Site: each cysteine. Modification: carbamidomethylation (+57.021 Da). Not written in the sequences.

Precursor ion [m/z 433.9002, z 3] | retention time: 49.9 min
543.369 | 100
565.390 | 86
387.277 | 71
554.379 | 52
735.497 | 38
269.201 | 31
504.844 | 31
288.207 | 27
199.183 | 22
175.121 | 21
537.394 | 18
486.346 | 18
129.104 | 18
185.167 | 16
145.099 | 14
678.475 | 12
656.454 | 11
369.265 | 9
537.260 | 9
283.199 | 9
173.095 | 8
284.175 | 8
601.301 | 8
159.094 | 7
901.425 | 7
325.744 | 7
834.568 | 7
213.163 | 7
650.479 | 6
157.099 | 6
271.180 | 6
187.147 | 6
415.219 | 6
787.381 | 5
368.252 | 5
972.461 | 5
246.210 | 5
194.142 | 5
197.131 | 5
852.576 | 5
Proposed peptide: IITANWWMHK (confidence 0.90)
Modified residues: none
Chemical formula: C62H90N16O13S
Precursor error: +14.9 ppm
Matched intensity: 13%
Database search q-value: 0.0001
Precursor neutral mass: 1298.679 Da
Residues whose order the peaks leave open: H9-K10
Interpreted peaks: 129.104 y1-H2O, 159.094 Imm-W, 199.183 a2, 284.175 y2, 415.219 y3, 537.260 y8^2+, 601.301 y4, 787.381 y5, 901.425 y6, 972.461 y7

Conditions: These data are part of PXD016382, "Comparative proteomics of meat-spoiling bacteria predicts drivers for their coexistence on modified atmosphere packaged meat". Recorded for this sample: material: bacterial cells; medium: meat simulation medium; time: exponential growth phase. Peptides were produced with trypsin as the protease. These are HCD spectra acquired on Q Exactive HF-X.